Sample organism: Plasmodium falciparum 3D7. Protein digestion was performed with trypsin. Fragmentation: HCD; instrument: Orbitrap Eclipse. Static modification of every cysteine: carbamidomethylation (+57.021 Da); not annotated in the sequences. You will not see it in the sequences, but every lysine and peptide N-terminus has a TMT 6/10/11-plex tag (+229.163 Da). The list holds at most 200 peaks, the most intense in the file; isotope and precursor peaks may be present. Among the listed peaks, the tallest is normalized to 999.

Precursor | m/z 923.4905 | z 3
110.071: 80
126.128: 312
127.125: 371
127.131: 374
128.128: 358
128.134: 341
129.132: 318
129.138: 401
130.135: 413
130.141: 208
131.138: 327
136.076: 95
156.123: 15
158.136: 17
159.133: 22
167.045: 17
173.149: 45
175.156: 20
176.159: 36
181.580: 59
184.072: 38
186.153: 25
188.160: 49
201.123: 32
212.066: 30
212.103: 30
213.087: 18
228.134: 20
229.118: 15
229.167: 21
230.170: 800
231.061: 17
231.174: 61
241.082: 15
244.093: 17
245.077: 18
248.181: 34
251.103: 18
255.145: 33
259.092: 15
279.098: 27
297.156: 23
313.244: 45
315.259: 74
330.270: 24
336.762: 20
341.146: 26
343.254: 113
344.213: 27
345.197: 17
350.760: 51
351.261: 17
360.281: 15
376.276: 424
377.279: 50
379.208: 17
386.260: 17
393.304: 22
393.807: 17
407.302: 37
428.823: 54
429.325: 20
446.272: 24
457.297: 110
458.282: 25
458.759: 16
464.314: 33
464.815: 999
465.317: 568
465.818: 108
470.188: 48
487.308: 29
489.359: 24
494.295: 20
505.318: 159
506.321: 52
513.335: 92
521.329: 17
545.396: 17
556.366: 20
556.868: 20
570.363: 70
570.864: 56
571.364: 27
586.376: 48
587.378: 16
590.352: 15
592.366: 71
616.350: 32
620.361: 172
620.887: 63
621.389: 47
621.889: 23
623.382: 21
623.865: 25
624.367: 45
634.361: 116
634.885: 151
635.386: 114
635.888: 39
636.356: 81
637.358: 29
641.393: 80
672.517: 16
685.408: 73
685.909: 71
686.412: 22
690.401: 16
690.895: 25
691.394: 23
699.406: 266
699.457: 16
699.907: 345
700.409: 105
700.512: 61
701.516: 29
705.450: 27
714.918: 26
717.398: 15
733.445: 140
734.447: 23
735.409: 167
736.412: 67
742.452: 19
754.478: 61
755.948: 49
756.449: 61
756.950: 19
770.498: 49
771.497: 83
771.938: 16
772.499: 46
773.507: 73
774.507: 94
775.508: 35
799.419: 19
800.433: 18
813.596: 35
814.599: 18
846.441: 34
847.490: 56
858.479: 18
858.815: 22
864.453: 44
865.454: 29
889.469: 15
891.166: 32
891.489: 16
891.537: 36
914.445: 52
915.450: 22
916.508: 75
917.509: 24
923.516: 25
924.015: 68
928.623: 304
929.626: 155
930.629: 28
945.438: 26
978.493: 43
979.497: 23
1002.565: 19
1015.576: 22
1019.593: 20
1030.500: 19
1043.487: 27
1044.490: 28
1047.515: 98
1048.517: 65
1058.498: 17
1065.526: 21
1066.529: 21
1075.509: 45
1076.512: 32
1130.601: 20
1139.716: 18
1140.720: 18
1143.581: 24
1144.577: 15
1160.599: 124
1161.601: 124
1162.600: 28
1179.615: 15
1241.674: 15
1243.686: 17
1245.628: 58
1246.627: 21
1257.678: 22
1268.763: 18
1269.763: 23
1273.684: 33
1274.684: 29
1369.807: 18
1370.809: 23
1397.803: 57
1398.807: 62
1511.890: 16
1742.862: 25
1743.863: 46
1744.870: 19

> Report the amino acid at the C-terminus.
Lysine (K)

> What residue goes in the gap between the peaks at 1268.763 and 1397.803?
The gap comes to 129.040. The residue that fits is glutamate (E), residue mass 129.043.

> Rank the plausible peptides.
IKLDPNEEILS[+79.9663]NETEEK
Reliability: near certain, 99%

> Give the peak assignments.
126.128 [tag reporter], 127.125 [tag reporter], 127.131 [tag reporter], 128.128 [tag reporter], 128.134 [tag reporter], 129.132 [tag reporter], 129.138 [tag reporter], 130.135 [tag reporter], 130.141 [tag reporter], 131.138 [tag reporter], 201.123 [LD-28 internal], 212.103 [PN internal], 213.087 [DP internal], 229.118 [LD internal], 230.170 [whole tag], 231.174 [whole tag M+1], 241.082 [EE-18 internal], 244.093 [NE internal], 259.092 [EE internal], 315.259 [a1], 341.146 [PNE internal], 343.254 [b1], 350.760 [b2(2+)], 351.261 [b2(2+) M+1], 376.276 [y1], 377.279 [y1 M+1], 407.302 [b3(2+)], 464.815 [b4(2+)], 465.317 [b4(2+) M+1], 465.818 [b4(2+) M+2], 470.188 [PNEE internal], 487.308 [y2-18], 505.318 [y2], 506.321 [y2 M+1], 570.363 [b6(2+)], 570.864 [b6(2+) M+1], 571.364 [b6(2+) M+2], 586.376 [KLD internal], 587.378 [KLD internal M+1], 616.350 [y3-18], 634.361 [y3], 634.885 [b7(2+)], 635.386 [b7(2+) M+1], 635.888 [b7(2+) M+2], 672.517 [a2], 690.401 [b8-18(2+)], 690.895 [b8-17(2+)], 691.394 [b8-17(2+) M+1], 699.406 [b8(2+)], 699.907 [b8(2+) M+1], 700.409 [b8(2+) M+2], 700.512 [b2], 701.516 [b2 M+1], 717.398 [y4-18], 735.409 [y4], 736.412 [y4 M+1], 755.948 [b9(2+)], 756.449 [b9(2+) M+1], 756.950 [b9(2+) M+2], 813.596 [b3], 814.599 [b3 M+1], 846.441 [y5-18], 864.453 [y5], 865.454 [y5 M+1], 928.623 [b4], 929.626 [b4 M+1], 930.629 [b4 M+2], 978.493 [y6], 979.497 [y6 M+1], 1047.515 [y7-98], 1048.517 [y7-98 M+1], 1139.716 [b6], 1140.720 [b6 M+1], 1160.599 [y8-98], 1161.601 [y8-98 M+1], 1162.600 [y8-98 M+2], 1268.763 [b7], 1269.763 [b7 M+1], 1273.684 [y9-98], 1274.684 [y9-98 M+1], 1369.807 [a8], 1370.809 [a8 M+1], 1397.803 [b8], 1398.807 [b8 M+1], 1742.862 [y13-98], 1743.863 [y13-98 M+1], 1744.870 [y13-98 M+2]

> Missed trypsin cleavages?
1, after K2.